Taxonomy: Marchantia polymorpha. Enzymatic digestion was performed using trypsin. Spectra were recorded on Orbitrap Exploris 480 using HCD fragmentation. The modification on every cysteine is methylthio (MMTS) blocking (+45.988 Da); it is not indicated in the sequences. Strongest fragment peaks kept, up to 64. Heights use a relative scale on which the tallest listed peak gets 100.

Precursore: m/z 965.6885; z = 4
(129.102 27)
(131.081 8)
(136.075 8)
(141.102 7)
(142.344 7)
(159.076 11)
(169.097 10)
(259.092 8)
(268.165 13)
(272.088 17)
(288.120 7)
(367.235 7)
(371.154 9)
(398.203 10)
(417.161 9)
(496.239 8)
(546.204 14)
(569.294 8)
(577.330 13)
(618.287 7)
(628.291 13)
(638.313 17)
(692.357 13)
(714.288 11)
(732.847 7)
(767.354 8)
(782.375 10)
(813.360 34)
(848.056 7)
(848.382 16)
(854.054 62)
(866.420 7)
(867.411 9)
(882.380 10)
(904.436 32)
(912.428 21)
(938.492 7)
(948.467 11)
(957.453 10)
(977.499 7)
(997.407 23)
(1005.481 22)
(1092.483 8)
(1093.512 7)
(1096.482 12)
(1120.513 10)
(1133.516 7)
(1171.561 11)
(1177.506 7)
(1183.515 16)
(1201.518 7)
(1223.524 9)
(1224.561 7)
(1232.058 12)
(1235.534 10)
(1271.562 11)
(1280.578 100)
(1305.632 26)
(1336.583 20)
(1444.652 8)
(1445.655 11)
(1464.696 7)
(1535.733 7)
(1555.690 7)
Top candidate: SAEEEPAVVSDSVPPTAEAAEDDVKTDDTPDDTTLSR
Assignment confidence: very strong
Other contenders: none close
PTMs: none | Theoretical neutral mass: 3858.7291 Da | Mass error: -1.1 ppm | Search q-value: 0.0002 | Neutral mass: 3858.725 Da
Ion assignments:
(129.102 27) (n/a)
(131.081 8) (a_2)
(136.075 8) (n/a)
(141.102 7) (int PA-CO)
(142.344 7) (n/a)
(159.076 11) (b_2)
(169.097 10) (int PA)
(259.092 8) (int EE)
(268.165 13) (int PAV)
(272.088 17) (n/a)
(288.120 7) (b_3)
(367.235 7) (int PAVV)
(371.154 9) (n/a)
(398.203 10) (n/a)
(417.161 9) (b_4)
(496.239 8) (int PPTAE)
(546.204 14) (b_5)
(569.294 8) (int PAVVSD)
(577.330 13) (y_5)
(618.287 7) (n/a)
(628.291 13) (n/a)
(638.313 17) (n/a)
(692.357 13) (y_6)
(714.288 11) (b_7)
(732.847 7) (y_13^2+)
(767.354 8) (n/a)
(782.375 10) (y_14^2+)
(813.360 34) (b_8)
(848.056 7) (n/a)
(848.382 16) (n/a)
(854.054 62) (y_24^3+)
(866.420 7) (n/a)
(867.411 9) (n/a)
(882.380 10) (n/a)
(904.436 32) (y_8)
(912.428 21) (b_9)
(938.492 7) (n/a)
(948.467 11) (n/a)
(957.453 10) (n/a)
(977.499 7) (n/a)
(997.407 23) (n/a)
(1005.481 22) (y_9)
(1092.483 8) (n/a)
(1093.512 7) (n/a)
(1096.482 12) (b_11-H2O)
(1120.513 10) (y_10)
(1133.516 7) (n/a)
(1171.561 11) (n/a)
(1177.506 7) (n/a)
(1183.515 16) (y_22^2+)
(1201.518 7) (b_12)
(1223.524 9) (n/a)
(1224.561 7) (n/a)
(1232.058 12) (y_23^2+)
(1235.534 10) (y_11)
(1271.562 11) (y_24-H2O^2+)
(1280.578 100) (y_24^2+)
(1305.632 26) (n/a)
(1336.583 20) (y_12)
(1444.652 8) (n/a)
(1445.655 11) (n/a)
(1464.696 7) (n/a)
(1535.733 7) (n/a)
(1555.690 7) (n/a)